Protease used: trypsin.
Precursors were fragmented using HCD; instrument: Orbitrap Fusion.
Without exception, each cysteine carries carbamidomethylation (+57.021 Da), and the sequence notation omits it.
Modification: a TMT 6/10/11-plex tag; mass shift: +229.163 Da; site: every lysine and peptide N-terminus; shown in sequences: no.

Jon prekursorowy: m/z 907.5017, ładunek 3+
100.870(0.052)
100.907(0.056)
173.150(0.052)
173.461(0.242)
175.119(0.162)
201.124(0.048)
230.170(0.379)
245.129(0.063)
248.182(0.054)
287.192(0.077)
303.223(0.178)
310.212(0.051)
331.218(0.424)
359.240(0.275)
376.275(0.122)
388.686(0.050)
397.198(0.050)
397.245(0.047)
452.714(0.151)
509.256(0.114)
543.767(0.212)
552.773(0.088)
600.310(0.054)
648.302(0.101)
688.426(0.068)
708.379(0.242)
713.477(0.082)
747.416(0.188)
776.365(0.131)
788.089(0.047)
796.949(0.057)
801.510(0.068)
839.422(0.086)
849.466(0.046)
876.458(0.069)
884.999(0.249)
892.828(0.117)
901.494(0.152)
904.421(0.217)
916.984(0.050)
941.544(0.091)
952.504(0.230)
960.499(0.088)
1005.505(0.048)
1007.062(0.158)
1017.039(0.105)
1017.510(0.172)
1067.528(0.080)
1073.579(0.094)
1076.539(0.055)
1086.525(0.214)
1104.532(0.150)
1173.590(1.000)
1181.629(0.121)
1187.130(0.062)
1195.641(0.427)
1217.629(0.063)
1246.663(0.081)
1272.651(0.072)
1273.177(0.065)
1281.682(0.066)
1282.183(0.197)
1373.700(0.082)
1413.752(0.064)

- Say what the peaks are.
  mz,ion
175.119,y1
359.240,y3
708.379,y6
839.422,y7
952.504,y8
1067.528,y9
916.984,y14++
960.499,y15++
1017.039,y16++
1073.579,y17++
1195.641,y19++
331.218,b1
688.426,b4
801.510,b5
884.999,b12++
941.544,b13++
1007.062,b14++
1181.629,b17++
1187.130,y19-NH3++
303.223,a1
901.494,p-H2O+++
230.170,whole tag

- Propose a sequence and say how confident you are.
  TPFLLSGTSYKDLMPHDLAR
Probability correct: 99%
Could also be: nothing close

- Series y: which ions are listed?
  y1, y3, y6, y7, y8, y9, y14, y15, y16, y17 and y19.